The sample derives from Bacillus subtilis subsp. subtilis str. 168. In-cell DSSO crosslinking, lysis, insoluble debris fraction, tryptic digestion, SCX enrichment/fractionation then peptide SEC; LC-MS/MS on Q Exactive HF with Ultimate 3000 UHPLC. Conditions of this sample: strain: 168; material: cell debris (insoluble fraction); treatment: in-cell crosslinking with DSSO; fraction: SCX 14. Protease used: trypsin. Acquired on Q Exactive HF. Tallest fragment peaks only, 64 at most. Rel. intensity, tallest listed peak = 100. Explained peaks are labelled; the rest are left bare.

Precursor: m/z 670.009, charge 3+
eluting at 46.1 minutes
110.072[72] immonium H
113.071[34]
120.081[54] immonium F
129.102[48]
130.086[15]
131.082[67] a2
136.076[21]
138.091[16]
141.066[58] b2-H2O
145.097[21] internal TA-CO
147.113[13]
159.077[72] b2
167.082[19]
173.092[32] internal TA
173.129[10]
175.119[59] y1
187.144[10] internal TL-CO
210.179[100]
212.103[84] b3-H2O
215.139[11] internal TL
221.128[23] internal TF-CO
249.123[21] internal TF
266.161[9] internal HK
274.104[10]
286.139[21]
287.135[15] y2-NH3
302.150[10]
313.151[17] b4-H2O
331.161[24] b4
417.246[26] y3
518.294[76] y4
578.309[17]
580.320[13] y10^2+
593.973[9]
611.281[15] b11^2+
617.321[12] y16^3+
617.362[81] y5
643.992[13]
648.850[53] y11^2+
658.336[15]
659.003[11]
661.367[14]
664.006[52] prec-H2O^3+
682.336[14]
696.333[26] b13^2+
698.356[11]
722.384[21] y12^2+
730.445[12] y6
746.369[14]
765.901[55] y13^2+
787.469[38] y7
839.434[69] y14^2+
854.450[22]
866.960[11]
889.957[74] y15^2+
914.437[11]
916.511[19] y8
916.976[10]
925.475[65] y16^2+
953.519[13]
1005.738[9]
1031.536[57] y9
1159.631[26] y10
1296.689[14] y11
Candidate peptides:
- GTATFSFHKDEGIVTLER, probability 99%
Explained intensity: 74% | Bonds covered: 15 of 17 | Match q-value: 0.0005 | Protein match: Sucrose-6-phosphate hydrolase (sacA, P07819) | Protein positions: 390-407